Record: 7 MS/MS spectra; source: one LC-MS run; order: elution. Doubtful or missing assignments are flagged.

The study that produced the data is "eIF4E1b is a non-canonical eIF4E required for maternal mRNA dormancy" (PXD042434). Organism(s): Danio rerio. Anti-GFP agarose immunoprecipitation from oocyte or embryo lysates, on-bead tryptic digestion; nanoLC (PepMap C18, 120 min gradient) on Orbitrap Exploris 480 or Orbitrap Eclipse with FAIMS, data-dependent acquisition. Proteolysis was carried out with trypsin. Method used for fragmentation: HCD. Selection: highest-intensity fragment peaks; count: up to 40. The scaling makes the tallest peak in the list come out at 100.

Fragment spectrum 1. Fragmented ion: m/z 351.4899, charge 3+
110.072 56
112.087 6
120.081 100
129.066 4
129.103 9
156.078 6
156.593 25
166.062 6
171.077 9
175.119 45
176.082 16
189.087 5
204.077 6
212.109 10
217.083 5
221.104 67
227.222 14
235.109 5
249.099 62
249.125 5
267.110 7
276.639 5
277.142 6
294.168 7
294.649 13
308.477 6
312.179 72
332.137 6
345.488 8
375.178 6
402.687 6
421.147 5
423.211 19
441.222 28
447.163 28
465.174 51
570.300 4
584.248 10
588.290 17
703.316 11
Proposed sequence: EHT(-h2o)DFEHR
Chance of being right: 70%
Not ruled out: E(-h2o)HTDFEHR (prob. 20%)
The fragments leave the site open.
Source protein: ATP-dependent 6-phosphofructokinase (pfklb, A0A0R4ID68)
Protein positions: 726-733
Marked peaks, assuming the first: [(175.12, "y(1)"), (312.18, "y(2)"), (156.59, "y(2)^2+"), (441.22, "y(3)"), (588.29, "y(4)"), (294.65, "y(4)^2+"), (703.32, "y(5)"), (235.11, "y(5)^3+"), (308.48, "y(7)^3+"), (267.11, "b(2)"), (465.17, "b(4)"), (294.17, "y(2)-H2O"), (423.21, "y(3)-H2O"), (212.11, "y(3)-H2O^2+"), (249.10, "b(2)-H2O"), (332.14, "b(3)-H2O"), (447.16, "b(4)-H2O"), (345.49, "parent-H2O^3+"), (221.10, "int. HT(-h2o)"), (110.07, "imm. H"), (112.09, "imm. R-NH3"), (120.08, "imm. F")]

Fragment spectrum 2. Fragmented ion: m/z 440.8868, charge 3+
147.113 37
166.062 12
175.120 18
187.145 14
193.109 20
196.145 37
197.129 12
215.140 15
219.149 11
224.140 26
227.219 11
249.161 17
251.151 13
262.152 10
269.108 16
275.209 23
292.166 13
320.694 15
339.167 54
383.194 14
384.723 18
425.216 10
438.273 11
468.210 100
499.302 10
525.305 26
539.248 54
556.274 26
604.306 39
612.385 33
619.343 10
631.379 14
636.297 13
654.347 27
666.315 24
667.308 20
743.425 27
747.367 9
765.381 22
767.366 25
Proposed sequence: QLDE(-h2o)AQESYKK
Chance of being right: 40%
Not ruled out: QLD(-h2o)EAQESYKK (prob. 30%); QLDEAQE(-h2o)SYKK (prob. 15%)
The fragments leave the site open.
Marked peaks, assuming the first: [(147.11, "y(1)"), (275.21, "y(2)"), (438.27, "y(3)"), (525.31, "y(4)"), (654.35, "y(5)"), (468.21, "b(4)"), (539.25, "b(5)"), (667.31, "b(6)"), (765.38, "y(6)-NH3"), (383.19, "y(6)-NH3^2+"), (224.14, "b(2)-H2O"), (339.17, "b(3)-H2O"), (292.17, "int. YK")]

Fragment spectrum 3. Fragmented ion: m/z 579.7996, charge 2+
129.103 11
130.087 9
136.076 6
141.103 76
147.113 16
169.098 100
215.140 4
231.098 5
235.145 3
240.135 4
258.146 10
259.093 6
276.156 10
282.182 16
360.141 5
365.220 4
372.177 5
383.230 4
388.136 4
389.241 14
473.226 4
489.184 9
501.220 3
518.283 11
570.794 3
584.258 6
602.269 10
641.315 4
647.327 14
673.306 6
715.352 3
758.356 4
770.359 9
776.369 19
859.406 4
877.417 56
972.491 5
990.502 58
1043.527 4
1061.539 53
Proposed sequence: PALTEEELEK
Chance of being right: 99%
Intensity explained: 94%
Source protein: Eukaryotic translation initiation factor 4 gamma 1-like isoform X1 (eif4g1b, A0AC58HE06)
Protein positions: 1327-1336
Residues whose order the peaks leave open: none
Marked peaks: [(147.11, "y(1)"), (276.16, "y(2)"), (389.24, "y(3)"), (518.28, "y(4)"), (647.33, "y(5)"), (776.37, "y(6)"), (877.42, "y(7)"), (990.50, "y(8)"), (1061.54, "y(9)"), (169.10, "b(2)"), (282.18, "b(3)"), (383.23, "b(4)"), (641.32, "b(6)"), (770.36, "b(7)"), (129.10, "y(1)-H2O"), (130.09, "y(1)-NH3"), (258.15, "y(2)-H2O"), (758.36, "y(6)-H2O"), (859.41, "y(7)-H2O"), (972.49, "y(8)-H2O"), (1043.53, "y(9)-H2O"), (365.22, "b(4)-H2O"), (141.10, "a(2)"), (570.79, "parent-H2O^2+"), (215.14, "int. LT"), (231.10, "int. TE"), (259.09, "int. EE"), (360.14, "int. TEE"), (372.18, "int. EEL"), (388.14, "int. EEE"), (473.23, "int. LTEE"), (489.18, "int. TEEE"), (501.22, "int. EEEL")]

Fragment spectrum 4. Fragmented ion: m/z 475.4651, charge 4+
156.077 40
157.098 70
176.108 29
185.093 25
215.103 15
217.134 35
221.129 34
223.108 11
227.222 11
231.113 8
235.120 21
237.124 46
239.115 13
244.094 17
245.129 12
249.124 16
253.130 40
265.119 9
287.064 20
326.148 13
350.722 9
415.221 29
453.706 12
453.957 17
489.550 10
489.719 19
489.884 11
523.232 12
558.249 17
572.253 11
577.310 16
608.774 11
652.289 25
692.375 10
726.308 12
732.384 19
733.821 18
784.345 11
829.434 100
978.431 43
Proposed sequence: SPFTYSTHC[+45.9877]PPRPEPH
Chance of being right: 90%
Source protein: PAT1 homolog 2 (patl2, E7FAC4)
Protein positions: 103-118
Marked peaks: [(156.08, "y(1)"), (253.13, "y(2)"), (732.38, "y(6)"), (829.43, "y(7)"), (415.22, "y(7)^2+"), (978.43, "y(8)"), (489.72, "y(8)^2+"), (558.25, "y(9)^2+"), (608.77, "y(10)^2+"), (652.29, "y(11)^2+"), (733.82, "y(12)^2+"), (489.55, "y(12)^3+"), (523.23, "y(13)^3+"), (572.25, "y(14)^3+"), (453.71, "y(15)^4+"), (185.09, "b(2)"), (235.12, "y(2)-H2O"), (231.11, "y(4)-H2O^2+"), (157.10, "a(2)"), (217.13, "int. PF-CO"), (221.13, "int. FT-CO"), (237.12, "int. TY-CO"), (239.12, "int. TH"), (245.13, "int. PF"), (249.12, "int. FT"), (265.12, "int. TY"), (287.06, "int. HC[+45.9877]"), (326.15, "int. STH"), (577.31, "int. PPRPE"), (453.96, "y(15)^4+ isotope"), (489.88, "y(12)^3+ isotope")]

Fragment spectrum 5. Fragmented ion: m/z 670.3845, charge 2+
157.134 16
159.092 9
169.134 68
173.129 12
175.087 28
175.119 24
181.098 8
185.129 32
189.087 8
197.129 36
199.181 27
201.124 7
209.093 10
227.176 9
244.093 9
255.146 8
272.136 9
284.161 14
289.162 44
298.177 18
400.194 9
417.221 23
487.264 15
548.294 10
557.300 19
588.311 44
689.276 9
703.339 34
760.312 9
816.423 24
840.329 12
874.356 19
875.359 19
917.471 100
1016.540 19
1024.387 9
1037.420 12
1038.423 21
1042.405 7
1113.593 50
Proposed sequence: ILPVTLDTPTNR
Chance of being right: 99%
Intensity explained: 66%
Specificity: one end was not made by the enzyme
Residues whose order the peaks leave open: P9-T10
Marked peaks: [(175.12, "y(1)"), (289.16, "y(2)"), (487.26, "y(4)"), (588.31, "y(5)"), (703.34, "y(6)"), (816.42, "y(7)"), (917.47, "y(8)"), (1016.54, "y(9)"), (1113.59, "y(10)"), (557.30, "y(10)^2+"), (227.18, "b(2)"), (272.14, "y(2)-NH3"), (548.29, "y(10)-H2O^2+"), (199.18, "a(2)"), (169.13, "int. PV-CO"), (173.13, "int. VT-CO"), (197.13, "int. PV"), (201.12, "int. VT"), (298.18, "int. PVT")]

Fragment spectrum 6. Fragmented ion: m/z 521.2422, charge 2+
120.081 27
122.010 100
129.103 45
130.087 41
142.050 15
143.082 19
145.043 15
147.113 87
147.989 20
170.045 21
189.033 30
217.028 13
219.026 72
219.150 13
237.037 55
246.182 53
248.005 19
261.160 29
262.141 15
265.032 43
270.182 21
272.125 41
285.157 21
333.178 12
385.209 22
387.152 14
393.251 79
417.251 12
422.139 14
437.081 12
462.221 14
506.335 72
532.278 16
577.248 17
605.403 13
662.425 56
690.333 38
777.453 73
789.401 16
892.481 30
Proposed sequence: C[+45.9877]DDGVIFVK
Chance of being right: 40%
Marked peaks: [(147.11, "y(1)"), (246.18, "y(2)"), (393.25, "y(3)"), (506.34, "y(4)"), (605.40, "y(5)"), (662.43, "y(6)"), (777.45, "y(7)"), (892.48, "y(8)"), (265.03, "b(2)"), (437.08, "b(4)"), (129.10, "y(1)-H2O"), (130.09, "y(1)-NH3"), (122.01, "a(1)"), (237.04, "a(2)"), (261.16, "int. IF"), (270.18, "int. GVI"), (272.13, "int. DGV"), (385.21, "int. DGVI"), (387.15, "int. DDGV"), (417.25, "int. GVIF"), (120.08, "imm. F")]

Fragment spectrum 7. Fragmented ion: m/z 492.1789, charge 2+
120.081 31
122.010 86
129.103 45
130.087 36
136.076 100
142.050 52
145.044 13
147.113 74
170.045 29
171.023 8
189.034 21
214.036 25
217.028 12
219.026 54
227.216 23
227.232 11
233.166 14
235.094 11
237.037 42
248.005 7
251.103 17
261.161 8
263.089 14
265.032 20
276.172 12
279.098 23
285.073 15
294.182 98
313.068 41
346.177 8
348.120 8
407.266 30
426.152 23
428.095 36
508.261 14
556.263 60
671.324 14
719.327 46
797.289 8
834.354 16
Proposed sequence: C[+45.9877]DYC[+45.9877]LFK
Chance of being right: 90%
Source protein: Eukaryotic translation initiation factor 4E family member 1c isoform X1 (eif4e1c, A0AC58H109)
Protein positions: 102-108
Marked peaks: [(147.11, "y(1)"), (294.18, "y(2)"), (407.27, "y(3)"), (556.26, "y(4)"), (719.33, "y(5)"), (834.35, "y(6)"), (265.03, "b(2)"), (428.10, "b(3)"), (129.10, "y(1)-H2O"), (130.09, "y(1)-NH3"), (276.17, "y(2)-H2O"), (122.01, "a(1)"), (237.04, "a(2)"), (233.17, "int. LF-CO"), (235.09, "int. C[+45.9877]L-CO"), (251.10, "int. DY-CO"), (261.16, "int. LF"), (263.09, "int. C[+45.9877]L"), (279.10, "int. DY"), (285.07, "int. YC[+45.9877]-CO"), (313.07, "int. YC[+45.9877]"), (426.15, "int. YC[+45.9877]L"), (120.08, "imm. F"), (136.08, "imm. Y")]